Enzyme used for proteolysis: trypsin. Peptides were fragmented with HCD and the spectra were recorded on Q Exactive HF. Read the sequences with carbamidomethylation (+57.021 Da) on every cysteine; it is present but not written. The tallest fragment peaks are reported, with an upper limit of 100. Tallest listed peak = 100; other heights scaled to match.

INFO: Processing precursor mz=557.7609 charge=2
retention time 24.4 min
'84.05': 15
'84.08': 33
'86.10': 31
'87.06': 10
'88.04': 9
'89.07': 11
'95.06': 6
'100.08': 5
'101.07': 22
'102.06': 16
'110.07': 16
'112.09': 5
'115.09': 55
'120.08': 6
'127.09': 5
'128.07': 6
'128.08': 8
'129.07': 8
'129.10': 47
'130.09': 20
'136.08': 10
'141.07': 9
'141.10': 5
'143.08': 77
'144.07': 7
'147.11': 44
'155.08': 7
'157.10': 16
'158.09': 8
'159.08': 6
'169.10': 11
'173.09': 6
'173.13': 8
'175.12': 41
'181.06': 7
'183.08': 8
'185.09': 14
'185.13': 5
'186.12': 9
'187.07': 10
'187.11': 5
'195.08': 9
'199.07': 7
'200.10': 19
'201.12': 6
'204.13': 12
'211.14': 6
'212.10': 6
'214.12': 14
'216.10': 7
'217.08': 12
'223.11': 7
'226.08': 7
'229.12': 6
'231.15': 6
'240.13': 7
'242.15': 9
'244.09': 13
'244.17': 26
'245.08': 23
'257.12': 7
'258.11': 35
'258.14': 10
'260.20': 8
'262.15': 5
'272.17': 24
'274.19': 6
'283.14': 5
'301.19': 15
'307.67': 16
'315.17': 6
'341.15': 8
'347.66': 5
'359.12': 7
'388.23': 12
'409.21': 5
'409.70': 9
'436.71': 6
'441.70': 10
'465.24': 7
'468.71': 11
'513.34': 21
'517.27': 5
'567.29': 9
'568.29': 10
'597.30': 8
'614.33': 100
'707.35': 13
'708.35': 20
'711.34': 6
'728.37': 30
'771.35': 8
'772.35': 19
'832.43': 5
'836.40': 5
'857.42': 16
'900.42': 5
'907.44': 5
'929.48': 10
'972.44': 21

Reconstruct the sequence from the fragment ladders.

In neutral form, the 2+ precursor at m/z 557.7609 has a mass of 1113.507 Da.

From the C-terminus, the y series, with water plus one proton (19.018) as its origin:
y1 175.12: +156.10 = R
y2 274.19: +99.07 = V
y3 388.23: +114.04 = N
y4 517.27: +129.04 = E
y5 614.33: +97.06 = P
y6 728.37: +114.04 = N
y7 857.42: +129.05 = E
y8 972.44: +115.02 = D
Spacing between the final y ion and MH+: 142.07 = maybe A + A

Beginning at a proton (1.007), read the b ions from the N-terminus:
b2 143.08: +142.07 = maybe A + A
b3 258.11: +115.03 = D

These singly charged ions give only part of the sequence: {142.07}DENPENVR.

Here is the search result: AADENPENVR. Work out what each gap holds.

AA accounts for the 142.07 gap (calc. 142.074).
Peptide mass: 1113.505 Da (calculated).

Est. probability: 0.99
Fragment assignments:
84.05 → imm(E-H2O)
87.06 → imm(N)
88.04 → imm(D)
102.06 → imm(E)
112.09 → imm(R-NH3)
115.09 → a2+
143.08 → b2+
158.09 → y1-NH3+
175.12 → y1+
258.11 → b3+
274.19 → y2+
307.67 → y5++
341.15 → int. ENP
359.12 → int. DEN
388.23 → y3+
517.27 → y4+
597.30 → y5-NH3+
614.33 → y5+
711.34 → y6-NH3+
728.37 → y6+
857.42 → y7+
972.44 → y8+